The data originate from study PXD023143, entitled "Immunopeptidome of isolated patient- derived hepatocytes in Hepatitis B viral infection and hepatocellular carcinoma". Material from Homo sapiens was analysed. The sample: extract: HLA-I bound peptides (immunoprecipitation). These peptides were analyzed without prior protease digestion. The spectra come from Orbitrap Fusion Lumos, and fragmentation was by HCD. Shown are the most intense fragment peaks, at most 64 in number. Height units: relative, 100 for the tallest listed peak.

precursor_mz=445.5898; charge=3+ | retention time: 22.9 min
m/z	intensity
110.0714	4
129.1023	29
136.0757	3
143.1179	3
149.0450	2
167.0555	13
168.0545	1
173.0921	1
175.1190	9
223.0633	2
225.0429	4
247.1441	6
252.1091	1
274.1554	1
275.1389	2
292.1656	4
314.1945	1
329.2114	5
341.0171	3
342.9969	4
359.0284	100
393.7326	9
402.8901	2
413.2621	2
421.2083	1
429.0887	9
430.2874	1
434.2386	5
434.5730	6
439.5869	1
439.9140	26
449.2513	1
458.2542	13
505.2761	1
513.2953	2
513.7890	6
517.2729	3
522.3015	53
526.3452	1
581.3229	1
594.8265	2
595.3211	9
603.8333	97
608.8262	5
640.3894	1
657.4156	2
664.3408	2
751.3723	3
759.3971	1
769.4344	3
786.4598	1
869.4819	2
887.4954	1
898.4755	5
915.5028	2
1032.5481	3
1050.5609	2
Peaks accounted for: {"y1": 175.1190, "y3": 430.2874, "y5": 657.4156, "y5 2+": 329.2114, "y6": 786.4598, "y6 2+": 393.7326, "y7": 915.5028, "y7 2+": 458.2542, "y8 2+": 522.3015, "y9 2+": 603.8333, "y9 3+": 402.8901, "b2": 292.1656, "y2-NH3": 314.1945, "y3-NH3": 413.2621, "y4-NH3": 526.3452, "y5-NH3": 640.3894, "y6-NH3": 769.4344, "y7-NH3": 898.4755, "y7-H2O 2+": 449.2513, "y8-H2O 2+": 513.2953, "y8-NH3 2+": 513.7890, "y9-H2O 2+": 594.8265, "y9-NH3 2+": 595.3211, "b2-H2O": 274.1554, "b2-NH3": 275.1389, "prec-H2O 3+": 439.5869, "prec-NH3 3+": 439.9140, "int. YKE": 421.2083, "immonium Y": 136.0757}
Candidates:
1) KYKEENLVRR (confidence 99%)
Theoretical neutral mass: 1333.7466 Da | Explained intensity: 55% | Cleavages seen: 7 of 9 | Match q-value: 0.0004 | Protein match: Mechanosensitive cation channel TMEM63A (TMEM63A, O94886) | Location: 219-228 | Taxon: Homo sapiens | Order taken from the database: N6-L7, V8-R9